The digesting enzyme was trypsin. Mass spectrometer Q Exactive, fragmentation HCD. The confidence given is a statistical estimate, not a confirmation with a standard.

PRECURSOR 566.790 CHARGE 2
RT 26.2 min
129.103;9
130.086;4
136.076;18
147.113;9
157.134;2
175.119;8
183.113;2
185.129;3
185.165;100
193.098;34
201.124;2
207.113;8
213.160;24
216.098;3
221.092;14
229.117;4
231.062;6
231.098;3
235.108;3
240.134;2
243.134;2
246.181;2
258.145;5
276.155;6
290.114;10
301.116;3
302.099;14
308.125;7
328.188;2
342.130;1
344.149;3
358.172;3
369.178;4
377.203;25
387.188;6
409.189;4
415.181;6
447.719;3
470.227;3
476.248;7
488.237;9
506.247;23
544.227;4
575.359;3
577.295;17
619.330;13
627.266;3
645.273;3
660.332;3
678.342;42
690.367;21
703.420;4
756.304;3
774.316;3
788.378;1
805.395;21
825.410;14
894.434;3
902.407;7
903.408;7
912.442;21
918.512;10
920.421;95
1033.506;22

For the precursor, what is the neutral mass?
The m/z less the proton mass (1.00728), all multiplied by 2, is 1131.565 Da.

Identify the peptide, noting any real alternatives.
  VLDN[Deamidated]AIETEK | 0.99

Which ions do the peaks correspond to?
129.10 y1-H2O, 130.09 y1-NH3, 147.11 y1, 157.13 internal AI-CO, 185.13 internal AI, 185.17 a2, 201.12 internal LD-CO, 213.16 b2, 229.12 internal LD, 231.06 internal DN[Deamidated], 231.10 internal ET, 243.13 internal IE, 258.15 y2-H2O, 276.16 y2, 302.10 internal DN[Deamidated]A, 328.19 b3, 344.15 internal LDN[Deamidated], 377.20 y3, 415.18 internal LDN[Deamidated]A, 488.24 y4-H2O, 506.25 y4, 619.33 y5, 690.37 y6, 805.40 y7, 902.41 y8-H2O, 903.41 y8-H2O iso1, 920.42 y8, 1033.51 y9

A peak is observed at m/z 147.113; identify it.
Identity of m/z 147.113: y1 - the last residue (K), charge 1+.

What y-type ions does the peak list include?
y1, y2, y3, y4, y5, y6, y7, y8 and y9.

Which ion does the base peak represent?
m/z 185.165, ion a2, the first 2 residues (VL), charge 1+, minus CO.